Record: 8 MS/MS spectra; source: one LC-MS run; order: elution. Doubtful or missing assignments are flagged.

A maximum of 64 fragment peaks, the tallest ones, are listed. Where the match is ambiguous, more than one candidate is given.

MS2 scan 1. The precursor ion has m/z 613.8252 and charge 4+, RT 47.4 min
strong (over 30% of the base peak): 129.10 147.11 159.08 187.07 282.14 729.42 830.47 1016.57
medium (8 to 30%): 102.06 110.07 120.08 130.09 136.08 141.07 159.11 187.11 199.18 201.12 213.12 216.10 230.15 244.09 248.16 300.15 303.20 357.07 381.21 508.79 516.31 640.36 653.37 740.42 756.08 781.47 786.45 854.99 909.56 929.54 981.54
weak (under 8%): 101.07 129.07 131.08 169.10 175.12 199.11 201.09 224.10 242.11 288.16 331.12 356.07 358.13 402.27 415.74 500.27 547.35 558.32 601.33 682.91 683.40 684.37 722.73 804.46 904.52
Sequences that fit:
  DATNDQVTKDAAEAIKKHNVGVK: 99%
Chemical formula: C103H174N32O37; Order not fixed by the main ion series: D1-A2, T3-N4, D5-Q6, A11-E13, A14-I15, G21-V22
Matched peaks: 159.08 [a2]; 129.10 [y1-H2O]; 187.07 [b2]; 147.11 [y1]; 653.37 [y6]; 130.09 [y1-NH3]; 781.47 [y7]; 909.56 [y8]; 854.99 [y16++]; 740.42 [y14++]; 303.20 [y3]; 110.07 [imm. H]; 756.08 [y21+++]; 102.06 [imm. E]; 516.31 [y5]; 331.12 [internal TND]; 101.07 [imm. Q]; 547.35 [y10++]; 358.13 [internal NDQ]; 904.52 [y17++]; 804.46 [y15++]; 682.91 [y13++]; 684.37 [y19+++]; 402.27 [y4]

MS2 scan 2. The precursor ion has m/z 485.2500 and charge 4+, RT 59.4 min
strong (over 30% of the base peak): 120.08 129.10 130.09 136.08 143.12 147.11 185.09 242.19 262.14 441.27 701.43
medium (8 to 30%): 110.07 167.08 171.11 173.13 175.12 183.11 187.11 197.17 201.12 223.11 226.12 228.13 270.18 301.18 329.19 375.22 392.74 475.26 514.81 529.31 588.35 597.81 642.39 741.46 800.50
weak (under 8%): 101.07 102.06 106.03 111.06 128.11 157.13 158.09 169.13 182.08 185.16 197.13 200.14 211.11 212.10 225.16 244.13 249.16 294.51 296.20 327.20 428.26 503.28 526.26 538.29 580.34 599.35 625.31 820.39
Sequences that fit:
  [Carbamyl]-LTMQNLNDRLASYLDK: 45%
  [Carbamyl]-ITMQNLNDRLASYLDK: 45%
These differ only by I and L, which have the same mass.
Matched peaks for the leading candidate: 136.08 [imm. Y]; 129.10 [a1]; 147.11 [y1]; 130.09 [y1-NH3]; 262.14 [y2]; 375.22 [y3]; 597.81 [y10++]; 244.13 [y2-H2O]; 101.07 [imm. Q]; 538.29 [y4]; 428.26 [internal RLAS]; 625.31 [y5]

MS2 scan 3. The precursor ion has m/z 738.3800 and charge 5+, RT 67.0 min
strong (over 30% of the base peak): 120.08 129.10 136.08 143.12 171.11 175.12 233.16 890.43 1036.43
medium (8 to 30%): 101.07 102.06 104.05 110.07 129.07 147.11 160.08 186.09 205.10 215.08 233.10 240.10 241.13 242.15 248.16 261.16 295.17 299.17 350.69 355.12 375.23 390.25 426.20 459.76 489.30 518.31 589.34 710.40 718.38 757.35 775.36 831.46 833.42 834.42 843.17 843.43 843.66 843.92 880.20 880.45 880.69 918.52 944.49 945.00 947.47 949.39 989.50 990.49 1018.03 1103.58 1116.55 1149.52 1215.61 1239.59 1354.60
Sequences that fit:
  AVFPSIVGRPRHQGVMVGMGQKDSYVGDEAQSKR isolated at M+1: 90%
Chemical formula: C158H256N50O48S2; Order not fixed by the main ion series: A1-V2, F3-D23, S24-Y25, S32-K33
Matched peaks: 120.08 [imm. F]; 143.12 [a2]; 890.43 [y8]; 171.11 [b2]; 175.12 [y1]; 136.08 [imm. Y]; 589.34 [y5]; 718.38 [y6]; 390.25 [y3]; 989.50 [y9]; 186.09 [internal QG]; 518.31 [y4]; 110.07 [imm. H]; 101.07 [imm. Q]; 834.42 [y7 isotope]; 102.06 [imm. E]; 104.05 [imm. M]; 833.42 [y7]; 350.69 [y6-H2O++]; 1239.59 [y11]; 990.49 [b28+++]; 295.17 [y5++]

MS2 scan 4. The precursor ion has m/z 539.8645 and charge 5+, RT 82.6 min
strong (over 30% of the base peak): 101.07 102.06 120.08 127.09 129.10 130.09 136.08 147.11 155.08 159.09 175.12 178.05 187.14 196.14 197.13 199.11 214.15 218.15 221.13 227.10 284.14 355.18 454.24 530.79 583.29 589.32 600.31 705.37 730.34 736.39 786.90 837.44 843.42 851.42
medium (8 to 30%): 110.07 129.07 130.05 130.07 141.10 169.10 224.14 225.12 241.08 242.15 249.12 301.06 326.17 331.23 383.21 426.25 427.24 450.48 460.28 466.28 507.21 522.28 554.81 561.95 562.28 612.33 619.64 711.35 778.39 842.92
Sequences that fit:
  APWVEQEGPEYWDRETQKYKR: 98%
Chemical formula: C122H175N33O37; Order not fixed by the main ion series: A1-P2, E7-G8, R14-K18, Y19-K20
Matched peaks: 102.06 [imm. E]; 786.90 [y11++]; 175.12 [y1]; 705.37 [y10++]; 159.09 [imm. W]; 136.08 [imm. Y]; 851.42 [y12++]; 355.18 [b3]; 454.24 [b4]; 600.31 [y13+++]; 583.29 [b5]; 843.42 [y12-NH3++ isotope]; 101.07 [imm. Q]; 554.81 [y8++]; 169.10 [b2]; 466.28 [y3]; 141.10 [a2]; 842.92 [y12-NH3++]; 612.33 [y9++]; 711.35 [b6]; 383.21 [internal PWV]; 426.25 [a4]; 778.39 [y11-NH3++]

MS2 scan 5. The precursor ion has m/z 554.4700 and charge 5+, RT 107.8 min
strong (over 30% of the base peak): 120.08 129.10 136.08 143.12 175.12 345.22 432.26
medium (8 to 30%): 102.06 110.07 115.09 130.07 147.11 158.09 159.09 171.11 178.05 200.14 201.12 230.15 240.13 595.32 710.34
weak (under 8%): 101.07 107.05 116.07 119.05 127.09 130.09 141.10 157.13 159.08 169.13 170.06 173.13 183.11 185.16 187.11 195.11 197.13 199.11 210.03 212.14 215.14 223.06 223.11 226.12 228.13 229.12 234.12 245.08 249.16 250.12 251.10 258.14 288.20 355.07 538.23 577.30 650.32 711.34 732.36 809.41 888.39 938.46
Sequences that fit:
  AVTKDEDEWKELEQ[Deamidated]KEVDYSGLR: 85%
  AVTKDEDEWKELEQKEVDYSGLR isolated at M+1: 15%
Deamidation and a 13C precursor both add about 1 Da.
Chemical formula: C120H186N30O45; Order not fixed by the main ion series: A1-V2, T3-D5, E6-E8, W9-K15
Matched peaks for the leading candidate: 136.08 [imm. Y]; 143.12 [a2]; 345.22 [y3]; 432.26 [y4]; 175.12 [y1]; 171.11 [b2]; 159.09 [imm. W]; 595.32 [y5]; 102.06 [imm. E]; 201.12 [internal VT]; 710.34 [y6]; 230.15 [internal TK]; 158.09 [y1-NH3]; 938.46 [y8]; 288.20 [y2]; 183.11 [internal VT-H2O]; 809.41 [y7]; 212.14 [internal TK-H2O]; 229.12 [internal EV]; 173.13 [internal VT-CO]; 245.08 [internal DE]; 223.11 [internal YS-CO]; 251.10 [internal YS]; 888.39 [b8]; 258.14 [b5++]

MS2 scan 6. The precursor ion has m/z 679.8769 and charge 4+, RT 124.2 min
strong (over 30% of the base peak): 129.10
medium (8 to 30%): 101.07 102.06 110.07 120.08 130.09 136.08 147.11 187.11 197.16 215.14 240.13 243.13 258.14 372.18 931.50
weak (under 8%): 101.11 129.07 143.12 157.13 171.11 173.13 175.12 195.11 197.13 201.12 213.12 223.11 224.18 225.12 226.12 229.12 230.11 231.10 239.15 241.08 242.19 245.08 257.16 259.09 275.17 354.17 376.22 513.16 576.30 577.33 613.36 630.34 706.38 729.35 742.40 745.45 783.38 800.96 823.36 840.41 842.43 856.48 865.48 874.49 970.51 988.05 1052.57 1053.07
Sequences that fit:
  KLEELELDEQQKKRLEAFLTQK: 90%
Chemical formula: C120H202N32O39; Order not fixed by the main ion series: K1-L2, E3-L5, E9-Q10, Q11-L19
Matched peaks: 129.10 [y1-H2O]; 120.08 [imm. F]; 147.11 [y1]; 102.06 [imm. E]; 130.09 [y1-NH3]; 101.07 [imm. Q]; 258.14 [y2-NH3]; 931.50 [y15++]; 372.18 [internal LEE]; 742.40 [b6]; 376.22 [y3]; 1053.07 [y17++ isotope]; 257.16 [y2-H2O]; 970.51 [b8]; 242.19 [b2]; 354.17 [internal LEE-H2O]; 988.05 [y16++]; 275.17 [y2]; 1052.57 [y17++]; 613.36 [b5]; 800.96 [y13-NH3++]; 745.45 [y12++]; 865.48 [y14-NH3++]; 224.18 [b2-H2O]; 101.11 [a1]

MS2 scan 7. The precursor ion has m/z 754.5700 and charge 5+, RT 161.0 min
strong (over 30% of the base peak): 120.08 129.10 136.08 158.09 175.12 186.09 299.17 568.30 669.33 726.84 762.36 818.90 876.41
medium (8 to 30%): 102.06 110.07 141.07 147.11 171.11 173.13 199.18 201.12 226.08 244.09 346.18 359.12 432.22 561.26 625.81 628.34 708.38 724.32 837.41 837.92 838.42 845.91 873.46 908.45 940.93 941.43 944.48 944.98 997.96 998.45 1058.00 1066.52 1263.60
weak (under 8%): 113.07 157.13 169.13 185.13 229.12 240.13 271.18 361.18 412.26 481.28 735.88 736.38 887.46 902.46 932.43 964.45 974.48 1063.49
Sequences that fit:
  NALLSLAKGDRSEDFGVNEDLADSDARALYEAGER isolated at M+1: 90%
Chemical formula: C158H251N47O60; Order not fixed by the main ion series: N1-A2, S5-D14, F15-G16, A26-R27, G33-E34
Matched peaks: 568.30 [y10++]; 762.36 [y14++]; 726.84 [y13++]; 669.33 [y12++]; 299.17 [b3]; 818.90 [y15++]; 158.09 [a2]; 120.08 [imm. F]; 136.08 [imm. Y]; 175.12 [y1]; 876.41 [y16++]; 186.09 [b2]; 432.22 [y4]; 201.12 [internal LS]; 1066.52 [b20++]; 102.06 [imm. E]; 908.45 [y8]; 838.42 [b16++ isotope]; 244.09 [internal NE]; 944.98 [b18++ isotope]; 724.32 [y6]; 941.43 [y17++ isotope]; 359.12 [internal NED]; 997.96 [y18++]; 837.92 [b16++]; 173.13 [internal LS-CO]; 561.26 [y5]; 625.81 [y11++]; 837.41 [y7]; 226.08 [internal NE-H2O]; 944.48 [b18++]; 1058.00 [b20-NH3++]; 940.93 [y17++]; 887.46 [b17++]; 361.18 [y3]; 412.26 [b4]; 481.28 [b5-H2O]; 271.18 [a3]; 229.12 [internal DL]; 736.38 [b14++ isotope]; 157.13 [internal AL-CO]; 735.88 [b14++]; 185.13 [internal AL]

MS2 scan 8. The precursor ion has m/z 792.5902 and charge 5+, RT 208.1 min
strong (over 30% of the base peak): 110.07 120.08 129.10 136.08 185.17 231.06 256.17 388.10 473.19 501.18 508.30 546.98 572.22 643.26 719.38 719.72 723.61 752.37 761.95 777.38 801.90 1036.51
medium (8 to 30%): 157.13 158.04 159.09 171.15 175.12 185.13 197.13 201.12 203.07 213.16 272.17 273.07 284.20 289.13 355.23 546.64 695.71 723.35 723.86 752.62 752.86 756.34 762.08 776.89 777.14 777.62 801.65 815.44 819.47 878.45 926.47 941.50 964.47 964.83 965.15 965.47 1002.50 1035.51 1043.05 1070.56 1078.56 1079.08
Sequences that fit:
  [Acetyl]-DDDIAALVVDNGSGMC[Carbamidomethyl]KAGFAGDDAPRAVFPSIVGRPR: 90%
Chemical formula: C169H268N50O56S2; Order not fixed by the main ion series: D10-M15, G19-D23, A25-R36
Matched peaks: 501.18 [b4]; 572.22 [b5]; 388.10 [b3]; 120.08 [imm. F]; 643.26 [b6]; 508.30 [y14+++]; 231.06 [internal DD]; 719.72 [y21+++ isotope]; 473.19 [a4]; 256.17 [internal IAA]; 761.95 [y14++]; 546.98 [y15+++ isotope]; 185.17 [internal LV-CO]; 719.38 [y21+++]; 185.13 [internal IA]; 157.13 [internal IA-CO]; 213.16 [internal LV]; 546.64 [y15+++]; 695.71 [y20+++]; 273.07 [b2]; 819.47 [y15++]; 815.44 [y23+++]; 158.04 [b1]; 1002.50 [y29+++]; 201.12 [internal SI]; 289.13 [internal C[Carbamidomethyl]K]; 1078.56 [y21++]; 1035.51 [y30+++]; 762.08 [y22+++]; 756.34 [b7]; 355.23 [internal AALV]; 272.17 [y2]; 1043.05 [y20++]; 203.07 [internal DD-CO]; 284.20 [internal ALV]; 175.12 [y1]

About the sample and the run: Sample: Homo sapiens. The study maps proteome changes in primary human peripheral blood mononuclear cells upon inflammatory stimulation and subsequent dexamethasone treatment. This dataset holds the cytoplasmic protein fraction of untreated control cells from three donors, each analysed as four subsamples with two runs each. The sample: material: peripheral blood mononuclear cells; treatment: untreated control; extract: cytoplasmic proteins; method: LC-MS/MS, Q Exactive. The digest was prepared with trypsin. Note that fragmentation was by HCD.